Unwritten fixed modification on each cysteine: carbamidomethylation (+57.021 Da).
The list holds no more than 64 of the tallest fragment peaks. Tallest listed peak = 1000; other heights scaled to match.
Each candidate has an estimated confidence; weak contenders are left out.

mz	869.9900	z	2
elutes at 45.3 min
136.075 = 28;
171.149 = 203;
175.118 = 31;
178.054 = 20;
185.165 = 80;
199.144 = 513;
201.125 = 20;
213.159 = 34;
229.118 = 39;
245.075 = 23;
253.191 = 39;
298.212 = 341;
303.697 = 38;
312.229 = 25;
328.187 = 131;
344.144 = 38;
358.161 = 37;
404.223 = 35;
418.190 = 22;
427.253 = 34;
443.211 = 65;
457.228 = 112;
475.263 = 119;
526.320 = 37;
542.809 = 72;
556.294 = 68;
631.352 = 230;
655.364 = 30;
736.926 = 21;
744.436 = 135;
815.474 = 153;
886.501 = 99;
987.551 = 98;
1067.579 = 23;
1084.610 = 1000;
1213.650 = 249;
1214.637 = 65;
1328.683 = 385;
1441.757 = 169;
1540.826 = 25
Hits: {"VVVLDEPTAALGVAQTR": "99%"}
Modifications: none; Calculated mass: 1737.9625 Da; Precursor error: +1.7 ppm; Protein: ABC transport system ATP-binding protein (RAM_13125, A0A9R0U826); Residues: 164-180; Organism: Amycolatopsis mediterranei; Measured neutral mass: 1737.965 Da; Stretches of unproven order: G12-V13, Q15-T16
Peak assignments:
175.118	y1
404.223	y3
475.263	y4
631.352	y6
744.436	y7
815.474	y8
886.501	y9
987.551	y10
1084.610	y11
542.809	y11++
1213.650	y12
1328.683	y13
1441.757	y14
1540.826	y15
199.144	b2
298.212	b3
526.320	b5
655.364	b6
1067.579	y11-NH3
171.149	a2
185.165	int. VL-CO
201.125	int. LD-CO
213.159	int. VL
229.118	int. LD
245.075	int. DE
312.229	int. VVL
328.187	int. VLD
358.161	int. LDE
427.253	int. VVLD
457.228	int. VLDE

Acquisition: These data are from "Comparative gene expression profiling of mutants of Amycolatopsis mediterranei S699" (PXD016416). The specimen is from Amycolatopsis mediterranei S699. The sample: material: cells. The digest was prepared with trypsin. Source instrument: Q Exactive.